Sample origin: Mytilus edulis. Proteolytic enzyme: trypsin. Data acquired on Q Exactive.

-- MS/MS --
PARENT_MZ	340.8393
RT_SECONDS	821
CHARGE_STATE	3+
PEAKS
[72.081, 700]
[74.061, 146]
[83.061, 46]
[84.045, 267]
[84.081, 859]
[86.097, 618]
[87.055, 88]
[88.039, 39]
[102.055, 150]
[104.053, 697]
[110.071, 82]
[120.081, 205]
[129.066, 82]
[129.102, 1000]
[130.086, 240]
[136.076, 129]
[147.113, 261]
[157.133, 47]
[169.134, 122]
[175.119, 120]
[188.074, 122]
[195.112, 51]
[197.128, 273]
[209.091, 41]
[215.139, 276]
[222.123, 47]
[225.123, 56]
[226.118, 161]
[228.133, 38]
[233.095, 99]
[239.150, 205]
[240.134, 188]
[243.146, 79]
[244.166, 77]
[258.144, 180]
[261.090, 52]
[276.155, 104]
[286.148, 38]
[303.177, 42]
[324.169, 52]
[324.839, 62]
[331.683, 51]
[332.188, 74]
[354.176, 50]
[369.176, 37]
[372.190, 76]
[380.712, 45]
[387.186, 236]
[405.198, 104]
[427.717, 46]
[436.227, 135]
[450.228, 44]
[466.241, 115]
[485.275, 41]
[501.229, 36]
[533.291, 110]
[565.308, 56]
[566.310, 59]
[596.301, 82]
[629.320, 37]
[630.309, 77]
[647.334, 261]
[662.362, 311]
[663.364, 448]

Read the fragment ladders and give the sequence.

The neutral mass calculated from the precursor m/z 340.8393 and charge 3+ is 1019.496 Da.

y series, reading in from the C-terminus, initial value water plus a proton (19.018):
y1 147.113: +128.095 = K
y2 276.155: +129.042 = E
y3 405.198: +129.043 = E
y4 533.291: +128.093 = K
y5 647.334: +114.043 = N
From the end of the y ladder to the whole peptide (MH+): 373.17 = an unresolved gap

Putting the steps together: [373.17]NKEEK. This is not a full sequence.

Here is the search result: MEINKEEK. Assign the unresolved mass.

MEI weighs 373.167, for the gap of 373.17.
Total: 1019.496 Da calculated, 1019.496 Da from the precursor.

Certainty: 99%
What each peak is: 147.11 (y1); 74.06 (y1^2); 276.16 (y2); 405.20 (y3); 533.29 (y4); 647.33 (y5); 324.17 (y5^2); 380.71 (y6^2); 261.09 (b2); 129.10 (y1-H2O); 130.09 (y1-NH3); 258.14 (y2-H2O); 387.19 (y3-H2O); 629.32 (y5-H2O); 630.31 (y5-NH3); 436.23 (y7-H2O^2); 233.10 (a2); 354.18 (int. NKE-H2O); 372.19 (int. NKE); 501.23 (int. NKEE); 84.05 (imm(E-H2O)); 84.08 (imm(K-NH3)); 86.10 (imm(L/I)); 87.06 (imm(N)); 102.06 (imm(E)); 104.05 (imm(M))